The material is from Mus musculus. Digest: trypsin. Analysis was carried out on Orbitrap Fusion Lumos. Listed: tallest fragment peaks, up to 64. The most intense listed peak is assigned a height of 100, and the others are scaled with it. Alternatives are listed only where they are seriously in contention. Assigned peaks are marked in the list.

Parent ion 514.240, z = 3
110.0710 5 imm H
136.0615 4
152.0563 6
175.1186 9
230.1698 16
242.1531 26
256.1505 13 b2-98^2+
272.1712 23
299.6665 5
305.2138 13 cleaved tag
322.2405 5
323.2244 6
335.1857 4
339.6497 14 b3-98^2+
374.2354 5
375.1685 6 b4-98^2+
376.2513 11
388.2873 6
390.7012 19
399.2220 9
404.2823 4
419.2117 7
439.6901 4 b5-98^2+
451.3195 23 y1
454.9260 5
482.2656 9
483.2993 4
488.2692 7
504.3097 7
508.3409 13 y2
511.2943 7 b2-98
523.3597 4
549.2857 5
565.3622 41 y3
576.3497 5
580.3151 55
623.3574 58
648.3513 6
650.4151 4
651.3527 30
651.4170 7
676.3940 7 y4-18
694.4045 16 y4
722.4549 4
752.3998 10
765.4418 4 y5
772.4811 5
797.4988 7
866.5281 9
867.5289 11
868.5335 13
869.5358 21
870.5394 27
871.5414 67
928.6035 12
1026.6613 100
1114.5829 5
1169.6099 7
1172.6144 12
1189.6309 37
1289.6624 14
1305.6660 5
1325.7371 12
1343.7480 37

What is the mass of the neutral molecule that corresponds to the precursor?
(m/z − 1.00728) × 3 = 1539.698 Da.

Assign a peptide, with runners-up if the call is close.
* (tmtpro)-S(ph)HS(ph)AEGGK(tmtpro) | very strong

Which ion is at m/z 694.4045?
What appears at m/z 694.4045 is y4, namely the last 4 residues (EGGK), charge 1+.